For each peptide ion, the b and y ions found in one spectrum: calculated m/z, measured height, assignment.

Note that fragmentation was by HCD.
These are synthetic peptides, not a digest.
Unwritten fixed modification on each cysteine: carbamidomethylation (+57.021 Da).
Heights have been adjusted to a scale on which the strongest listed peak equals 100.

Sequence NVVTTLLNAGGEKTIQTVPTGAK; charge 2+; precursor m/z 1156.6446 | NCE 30
(473.272, 100) y5+
(214.119, 20) b2+
(313.187, 14) b3+
(1386.759, 13) y14+
(1571.839, 12) y16+
(275.171, 10) y3+
(1457.796, 10) y15+
(572.340, 9) y6+
(801.446, 8) y8+
(1000.555, 8) y20++
(926.531, 8) b9+
(628.366, 7) b6+
(673.388, 7) y7+
(414.235, 7) b4+
(1050.089, 7) y21++
(1015.578, 6) y10+
(1684.923, 6) y17+
(741.451, 6) b7+
(842.965, 5) y17++
(1143.673, 4) y11+
(1329.737, 3) y13+
(950.031, 2) y19++
(376.219, 2) y4+
(515.282, 2) b5+
(786.423, 2) y16++

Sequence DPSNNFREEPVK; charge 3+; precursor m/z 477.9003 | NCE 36
(147.113, 100) y1+
(610.307, 81) y10++
(343.234, 50) y3+
(213.087, 23) b2+
(566.791, 17) y9++
(452.748, 14) y7++
(246.181, 6) y2+
(509.769, 5) y8++
(757.420, 5) y6+
(658.833, 5) y11++

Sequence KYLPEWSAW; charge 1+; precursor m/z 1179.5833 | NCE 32
(775.341, 100) y6+
(405.250, 45) b3+
(817.424, 32) b6+
(975.493, 26) b8+
(276.134, 25) y2+
(631.345, 25) b5+
(549.246, 23) y4+
(888.425, 20) y7+
(205.097, 17) y1+
(904.456, 15) b7+
(363.166, 8) y3+
(502.302, 7) b4+
(292.166, 6) b2+

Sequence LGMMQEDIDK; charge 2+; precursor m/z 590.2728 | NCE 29
(1066.454, 100) y9+
(878.392, 95) y7+
(747.352, 63) y6+
(619.293, 33) y5+
(302.153, 31) b3+
(1009.433, 31) y8+
(171.113, 26) b2+
(262.140, 25) y2+
(147.113, 19) y1+
(490.251, 15) y4+
(375.224, 13) y3+
(505.220, 13) y8++
(439.700, 9) y7++
(805.322, 5) b7+
(433.194, 2) b4+
(561.252, 2) b5+

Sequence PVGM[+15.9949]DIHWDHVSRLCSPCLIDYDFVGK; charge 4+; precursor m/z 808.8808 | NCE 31
(204.134, 100) y2+
(197.128, 54) b2+
(843.388, 52) y7+
(728.361, 45) y6+
(1012.798, 38) y25+++
(450.271, 35) y4+
(303.203, 33) y3+
(956.472, 30) y8+
(147.113, 27) y1+
(516.212, 27) b5+
(721.989, 24) b18+++
(906.437, 22) y22+++
(766.355, 21) b7+
(1083.527, 20) y18++
(835.721, 18) b21+++
(565.298, 16) y5+
(759.684, 15) b19+++
(254.150, 15) b3+
(1082.480, 14) b18++
(1139.022, 14) b19++
(534.234, 14) b9++
(1069.556, 14) y9+
(602.764, 14) b10++
(965.464, 12) y16++
(1045.821, 12) y26+++
(1141.041, 12) y19++
(1303.589, 11) b11+
(652.298, 10) b11++
(928.417, 10) b23+++
(868.742, 10) y21+++
(1302.610, 8) y21++
(953.938, 8) b16++
(629.296, 7) b6+
(830.407, 6) b14++
(401.185, 6) b4+
(663.824, 6) y11++
(476.721, 4) b8++

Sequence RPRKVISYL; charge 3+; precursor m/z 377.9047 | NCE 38
(132.102, 100) y1+
(410.262, 54) b3+
(269.682, 40) b4++
(419.275, 30) b7++
(319.216, 22) b5++
(375.758, 17) b6++
(254.161, 11) b2+
(637.426, 11) b5+
(837.542, 6) b7+
(750.510, 6) b6+
(295.165, 4) y2+
(205.635, 3) b3++

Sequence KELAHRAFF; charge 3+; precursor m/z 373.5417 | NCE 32
(166.086, 100) y1+
(748.389, 69) y6+
(540.293, 60) y4+
(677.352, 53) y5+
(339.180, 42) y5++
(374.698, 21) y6++
(313.155, 12) y2+
(368.217, 10) b6++
(431.240, 8) y7++
(371.229, 7) b3+
(258.145, 6) b2+
(579.325, 6) b5+
(442.266, 5) b4+
(861.473, 5) y7+
(403.735, 4) b7++
(495.761, 4) y8++
(477.269, 2) b8++

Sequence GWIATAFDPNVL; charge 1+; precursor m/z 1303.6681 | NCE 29
(442.266, 100) y4+
(357.192, 46) b3+
(600.314, 35) b6+
(244.108, 34) b2+
(428.229, 32) b4+
(529.277, 22) b5+
(557.293, 19) y5+
(862.409, 18) b8+
(747.382, 15) b7+
(1172.573, 15) b11+
(704.361, 7) y6+
(876.446, 5) y8+
(775.398, 4) y7+
(947.483, 4) y9+
(345.213, 3) y3+
(1073.505, 3) b10+
(959.462, 2) b9+
(1060.567, 2) y10+
(231.170, 1) y2+

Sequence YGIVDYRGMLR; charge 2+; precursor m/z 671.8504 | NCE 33
(398.218, 100) y6++
(175.119, 28) y1+
(334.176, 10) b3+
(221.092, 8) b2+
(1168.582, 7) b10+
(476.265, 7) y4+
(590.319, 4) y10++
(455.732, 4) y7++
(795.429, 4) y6+
(505.266, 3) y8++
(1055.498, 3) b9+
(561.808, 3) y9++
(548.271, 2) b5+
(867.436, 2) b7+
(910.456, 2) y7+
(288.203, 2) y2+
(1009.525, 2) y8+
(433.245, 1) b4+
(316.687, 1) y5++
(419.243, 1) y3+
(632.366, 1) y5+
(584.795, 1) b10++

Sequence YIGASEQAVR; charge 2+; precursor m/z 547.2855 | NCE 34
(817.416, 100) y8+
(689.358, 13) y6+
(760.395, 6) y7+
(277.155, 6) b2+
(473.283, 6) y4+
(930.500, 6) y9+
(175.119, 6) y1+
(334.176, 5) b3+
(602.326, 3) y5+
(345.224, 2) y3+
(274.187, 1) y2+
(465.754, 1) y9++
(405.213, 1) b4+
(345.182, 1) y6++